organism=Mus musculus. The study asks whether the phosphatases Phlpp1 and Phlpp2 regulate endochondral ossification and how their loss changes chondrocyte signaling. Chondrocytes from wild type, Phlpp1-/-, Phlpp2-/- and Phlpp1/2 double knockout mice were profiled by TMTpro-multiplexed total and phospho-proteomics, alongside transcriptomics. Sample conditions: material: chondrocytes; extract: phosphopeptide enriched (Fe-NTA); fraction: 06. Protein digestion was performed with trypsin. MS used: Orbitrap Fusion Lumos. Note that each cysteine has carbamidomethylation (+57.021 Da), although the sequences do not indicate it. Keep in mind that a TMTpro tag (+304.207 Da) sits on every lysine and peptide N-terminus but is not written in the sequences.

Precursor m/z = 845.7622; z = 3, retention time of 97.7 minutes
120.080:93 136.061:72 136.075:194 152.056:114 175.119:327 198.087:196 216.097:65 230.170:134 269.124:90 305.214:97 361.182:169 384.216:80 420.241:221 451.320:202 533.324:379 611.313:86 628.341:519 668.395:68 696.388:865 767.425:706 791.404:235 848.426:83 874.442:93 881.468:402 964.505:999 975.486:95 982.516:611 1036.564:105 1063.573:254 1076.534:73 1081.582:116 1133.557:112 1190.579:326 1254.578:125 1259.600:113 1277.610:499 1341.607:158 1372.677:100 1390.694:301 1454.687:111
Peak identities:
175.119: y1
361.182: y3
628.341: y6
791.404: y7
1254.578: y12
1341.607: y13
1454.687: y14
420.241: b1
533.324: b2
696.388: b3
767.425: b4
881.468: b5
982.516: b6
1081.582: b7
611.313: y6-NH3
874.442: y8-CH4SO
975.486: y9-CH4SO
1076.534: y10-CH4SO
1133.557: y11-CH4SO
1190.579: y12-CH4SO
1277.610: y13-CH4SO
1390.694: y14-CH4SO
964.505: b6-H2O
1063.573: b7-H2O
668.395: a3
198.087: internal-NT-H2O
216.097: internal-NT
136.075: imm. Y
305.214: intact tag
Sequence: DLYANTVLSGGTTM[+15.9949]YPGIADR (confidence 0.50); else DLYANTVLSGGTTM[+15.9949]YPGLADR (confidence 0.50)
These differ only by I and L, which have the same mass.